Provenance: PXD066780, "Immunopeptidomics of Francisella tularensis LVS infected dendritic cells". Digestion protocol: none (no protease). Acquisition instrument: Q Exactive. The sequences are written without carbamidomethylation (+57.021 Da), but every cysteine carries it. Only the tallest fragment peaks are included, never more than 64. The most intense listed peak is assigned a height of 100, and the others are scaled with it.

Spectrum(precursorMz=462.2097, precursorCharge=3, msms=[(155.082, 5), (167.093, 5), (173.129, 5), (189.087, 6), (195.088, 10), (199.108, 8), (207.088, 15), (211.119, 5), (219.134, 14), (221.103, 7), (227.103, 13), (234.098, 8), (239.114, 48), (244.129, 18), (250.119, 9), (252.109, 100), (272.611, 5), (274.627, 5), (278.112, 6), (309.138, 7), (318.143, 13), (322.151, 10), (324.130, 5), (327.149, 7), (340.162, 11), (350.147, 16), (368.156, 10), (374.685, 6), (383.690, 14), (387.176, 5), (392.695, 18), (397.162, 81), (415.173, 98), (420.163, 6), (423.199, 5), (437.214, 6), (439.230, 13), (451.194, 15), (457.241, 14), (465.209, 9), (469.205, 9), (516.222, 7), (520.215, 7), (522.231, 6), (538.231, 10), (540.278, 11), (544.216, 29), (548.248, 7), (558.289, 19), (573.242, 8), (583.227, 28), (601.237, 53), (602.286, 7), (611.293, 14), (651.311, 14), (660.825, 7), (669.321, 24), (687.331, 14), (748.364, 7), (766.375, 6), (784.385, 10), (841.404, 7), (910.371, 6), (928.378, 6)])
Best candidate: HNYEGPETHTSL
Match confidence: almost certain, 99%
Modifications: none
Calculated mass: 1383.6055 Da
Cleavages seen: 8 of 11
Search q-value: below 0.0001
Neutral mass: 1383.607 Da
Peak assignments: GP internal (155.082) | TS internal (189.087) | PE-CO internal (199.108) | TH-CO internal (211.119) | y_2 (219.134) | TH-H2O internal (221.103) | PE internal (227.103) | b_2-H2O (234.098) | TH internal (239.114) | NY-CO internal (250.119) | b_2 (252.109) | b_4^2 (272.611) | NY internal (278.112) | THT-H2O internal (322.151) | THT internal (340.162) | ETH-H2O internal (350.147) | ETH internal (368.156) | y_7-H2O^2 (383.690) | a_3 (387.176) | y_7^2 (392.695) | b_3-H2O (397.162) | b_3 (415.173) | y_4-H2O (439.230) | y_4 (457.241) | PETH internal (465.209) | ETHT internal (469.205) | a_4 (516.222) | y_5-H2O (540.278) | b_4 (544.216) | y_5 (558.289) | a_5 (573.242) | b_5-H2O (583.227) | b_5 (601.237) | y_6-H2O (669.321) | y_6 (687.331) | y_7-H2O (766.375) | y_7 (784.385) | y_8 (841.404) | b_8-H2O (910.371) | b_8 (928.378)